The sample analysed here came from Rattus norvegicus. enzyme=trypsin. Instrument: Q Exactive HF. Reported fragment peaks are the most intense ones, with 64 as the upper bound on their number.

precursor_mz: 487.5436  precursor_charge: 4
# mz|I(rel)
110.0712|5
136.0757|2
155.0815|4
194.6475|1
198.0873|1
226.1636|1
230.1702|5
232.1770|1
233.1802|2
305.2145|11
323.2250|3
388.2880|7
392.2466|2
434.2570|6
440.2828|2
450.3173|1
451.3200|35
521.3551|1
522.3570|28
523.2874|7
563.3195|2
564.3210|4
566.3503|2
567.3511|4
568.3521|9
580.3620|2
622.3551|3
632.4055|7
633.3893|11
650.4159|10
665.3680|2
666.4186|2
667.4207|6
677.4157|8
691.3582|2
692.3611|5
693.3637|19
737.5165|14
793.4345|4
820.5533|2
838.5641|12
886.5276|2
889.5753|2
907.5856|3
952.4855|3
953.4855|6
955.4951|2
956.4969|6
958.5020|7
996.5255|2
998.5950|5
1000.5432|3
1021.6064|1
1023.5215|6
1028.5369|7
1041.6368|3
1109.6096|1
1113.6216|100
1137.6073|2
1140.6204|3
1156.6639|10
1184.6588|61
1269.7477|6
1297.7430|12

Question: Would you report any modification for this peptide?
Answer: Yes, list a TMTpro tag on the N-terminus, a TMTpro tag on K1, carbamidomethylation on C3 and a TMTpro tag on K9.

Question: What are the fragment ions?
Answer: 451.3200 [y_1] | 226.1636 [y_1++] | 522.3570 [y_2] | 650.4159 [y_3] | 737.5165 [b_1] | 838.5641 [b_2] | 998.5950 [b_3] | 1113.6216 [b_4] | 1184.6588 [b_5] | 1297.7430 [b_6] | 632.4055 [y_3-H2O] | 633.3893 [y_3-NH3] | 820.5533 [b_2-H2O] | 1156.6639 [a_5] | 1269.7477 [a_6] | 305.2145 [tag ion]

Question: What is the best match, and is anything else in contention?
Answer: [+304.2071]-K[+304.2071]TC[+57.0215]DALQAK[+304.2071]
Chance of being right: 99%

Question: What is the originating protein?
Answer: proton-translocating NAD(P)(+) transhydrogenase (Nnt, A0A8I6A0P0), residues 1126 to 1134.